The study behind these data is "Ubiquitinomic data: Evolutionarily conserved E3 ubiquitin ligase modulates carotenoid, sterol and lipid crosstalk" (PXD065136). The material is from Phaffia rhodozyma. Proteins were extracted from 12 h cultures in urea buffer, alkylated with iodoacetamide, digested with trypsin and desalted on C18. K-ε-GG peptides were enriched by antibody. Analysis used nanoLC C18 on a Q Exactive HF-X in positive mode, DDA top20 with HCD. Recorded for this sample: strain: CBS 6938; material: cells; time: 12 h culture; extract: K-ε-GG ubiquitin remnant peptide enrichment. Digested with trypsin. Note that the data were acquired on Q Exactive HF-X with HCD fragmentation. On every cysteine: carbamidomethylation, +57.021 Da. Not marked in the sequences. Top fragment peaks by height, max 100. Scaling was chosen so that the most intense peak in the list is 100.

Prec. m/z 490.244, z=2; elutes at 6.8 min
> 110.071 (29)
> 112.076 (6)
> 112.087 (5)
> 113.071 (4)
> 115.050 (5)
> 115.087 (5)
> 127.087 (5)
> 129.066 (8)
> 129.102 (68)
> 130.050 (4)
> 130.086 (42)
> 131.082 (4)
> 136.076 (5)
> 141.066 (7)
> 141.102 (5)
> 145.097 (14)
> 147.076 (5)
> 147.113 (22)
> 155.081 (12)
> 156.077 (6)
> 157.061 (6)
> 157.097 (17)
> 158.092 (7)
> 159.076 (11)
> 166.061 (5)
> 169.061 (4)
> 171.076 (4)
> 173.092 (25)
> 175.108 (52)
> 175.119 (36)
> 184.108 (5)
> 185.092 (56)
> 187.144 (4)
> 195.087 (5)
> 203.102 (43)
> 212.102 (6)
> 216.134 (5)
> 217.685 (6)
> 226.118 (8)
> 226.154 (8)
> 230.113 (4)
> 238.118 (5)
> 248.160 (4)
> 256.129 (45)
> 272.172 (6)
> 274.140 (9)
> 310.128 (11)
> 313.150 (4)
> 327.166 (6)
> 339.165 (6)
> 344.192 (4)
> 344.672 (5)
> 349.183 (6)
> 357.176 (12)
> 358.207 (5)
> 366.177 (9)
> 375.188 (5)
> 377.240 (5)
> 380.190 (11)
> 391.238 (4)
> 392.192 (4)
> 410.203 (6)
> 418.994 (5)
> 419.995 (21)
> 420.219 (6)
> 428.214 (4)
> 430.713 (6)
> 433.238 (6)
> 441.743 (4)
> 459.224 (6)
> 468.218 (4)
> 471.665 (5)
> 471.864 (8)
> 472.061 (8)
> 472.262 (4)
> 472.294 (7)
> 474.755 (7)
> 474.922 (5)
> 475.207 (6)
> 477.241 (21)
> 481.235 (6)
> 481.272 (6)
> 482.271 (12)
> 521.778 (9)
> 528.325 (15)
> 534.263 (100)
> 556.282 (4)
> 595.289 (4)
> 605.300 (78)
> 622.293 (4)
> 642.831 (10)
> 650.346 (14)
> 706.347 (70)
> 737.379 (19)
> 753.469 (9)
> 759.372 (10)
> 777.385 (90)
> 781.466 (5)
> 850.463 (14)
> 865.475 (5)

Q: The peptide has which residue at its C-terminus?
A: Arginine, i.e. R.

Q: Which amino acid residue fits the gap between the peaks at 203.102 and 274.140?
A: The residue matching the gap of 71.038 is alanine (A), residue mass 71.037.

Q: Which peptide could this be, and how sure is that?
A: TTATAGGASSR - 99%

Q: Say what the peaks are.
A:
Imm-R-NH3 112.09
int. GG 115.05
int. AG 129.07
int. AS-CO 131.08
int. AS-H2O 141.07
int. TA-CO 145.10
int. TA-H2O 155.08
y1-NH3 158.09
int. AS 159.08
int. TA 173.09
a2 175.11
y1 175.12
b2-H2O 185.09
b2 203.10
int. TAG-H2O 212.10
int. TAG 230.11
b3-H2O 256.13
b3 274.14
y8-H2O 2+ 344.67
y3 349.18
b4-H2O 357.18
b4 375.19
y9-H2O 2+ 380.19
y4 420.22
b5-H2O 428.21
y10-H2O 2+ 430.71
y5 477.24
precursor-H2O 2+ 481.24
y6 534.26
y7 605.30
y8 706.35
y9-H2O 759.37
y9 777.39

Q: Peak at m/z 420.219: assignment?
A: The annotation at m/z 420.219 is y4, which stands for the last 4 residues (ASSR), charge 1+.